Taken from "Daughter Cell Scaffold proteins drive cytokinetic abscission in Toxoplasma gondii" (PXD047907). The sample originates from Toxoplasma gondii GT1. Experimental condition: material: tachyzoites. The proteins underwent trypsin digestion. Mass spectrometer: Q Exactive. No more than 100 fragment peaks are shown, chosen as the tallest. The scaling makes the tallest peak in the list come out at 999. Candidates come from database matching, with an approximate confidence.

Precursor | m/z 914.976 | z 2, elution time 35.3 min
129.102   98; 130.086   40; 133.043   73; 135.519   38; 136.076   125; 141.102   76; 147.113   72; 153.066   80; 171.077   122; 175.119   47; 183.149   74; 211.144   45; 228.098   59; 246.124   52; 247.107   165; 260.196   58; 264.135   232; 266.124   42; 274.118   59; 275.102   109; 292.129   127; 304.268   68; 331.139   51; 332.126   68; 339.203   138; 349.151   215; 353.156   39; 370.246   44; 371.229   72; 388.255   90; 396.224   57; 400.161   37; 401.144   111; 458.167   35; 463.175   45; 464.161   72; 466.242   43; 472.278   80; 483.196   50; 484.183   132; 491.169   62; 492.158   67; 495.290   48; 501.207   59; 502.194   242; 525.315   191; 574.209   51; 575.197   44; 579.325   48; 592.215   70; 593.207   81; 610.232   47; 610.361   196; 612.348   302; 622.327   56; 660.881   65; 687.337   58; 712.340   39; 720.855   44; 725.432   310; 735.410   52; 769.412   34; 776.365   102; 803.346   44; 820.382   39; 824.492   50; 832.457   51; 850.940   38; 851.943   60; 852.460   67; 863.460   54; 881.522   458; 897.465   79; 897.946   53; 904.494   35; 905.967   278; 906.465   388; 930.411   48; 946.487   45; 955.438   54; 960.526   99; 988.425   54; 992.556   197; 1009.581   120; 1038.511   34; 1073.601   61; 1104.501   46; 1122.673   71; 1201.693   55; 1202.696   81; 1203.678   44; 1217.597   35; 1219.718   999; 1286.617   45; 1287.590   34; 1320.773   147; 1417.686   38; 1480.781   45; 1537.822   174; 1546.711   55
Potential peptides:
1. QYGC(cam)TPLQGVLSHQLK, 99%
Modified residues: carbamidomethylation on C4 | Formula: C80H129N23O24S | Matched intensity: 71% | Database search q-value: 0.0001 | From protein: Putative proliferation-associated protein 2G4 (TGGT1_279390, A0A125YVJ6) | Precursor neutral mass: 1827.937 Da
Ions assigned: 129.102 is y1-H2O | 130.086 is y1-NH3 | 133.043 is C(cam) immonium | 136.076 is Y immonium | 147.113 is y1 | 183.149 is int PL-CO | 211.144 is int PL | 260.196 is y2 | 264.135 is a2 | 266.124 is int HQ | 274.118 is b2-H2O | 275.102 is b2-NH3 | 292.129 is b2 | 331.139 is b3-H2O | 332.126 is b3-NH3 | 339.203 is int PLQ | 349.151 is b3 | 353.156 is int SHQ | 370.246 is y3-H2O | 371.229 is y3-NH3 | 388.255 is y3 | 396.224 is int PLQG | 466.242 is int LSHQ | 491.169 is b4-H2O | 492.158 is b4-NH3 | 495.290 is int PLQGV | 525.315 is y4 | 592.215 is b5-H2O | 593.207 is b5-NH3 | 610.232 is b5 | 610.361 is y11^2 | 612.348 is y5 | 660.881 is y12^2 | 712.340 is b13-H2O^2 | 725.432 is y6 | 769.412 is y14^2 | 776.365 is b14-H2O^2 | 803.346 is b7-NH3 | 824.492 is y7 | 850.940 is y15^2 | 881.522 is y8 | 905.967 is precursor-H2O^2 | 906.465 is precursor-NH3^2 | 930.411 is b8-H2O | 988.425 is b9-NH3 | 992.556 is y9-NH3 | 1009.581 is y9 | 1104.501 is b10 | 1122.673 is y10 | 1201.693 is y11-H2O | 1202.696 is y11-NH3 | 1217.597 is b11 | 1219.718 is y11 | 1286.617 is b12-H2O | 1287.590 is b12-NH3 | 1320.773 is y12 | 1480.781 is y13 | 1537.822 is y14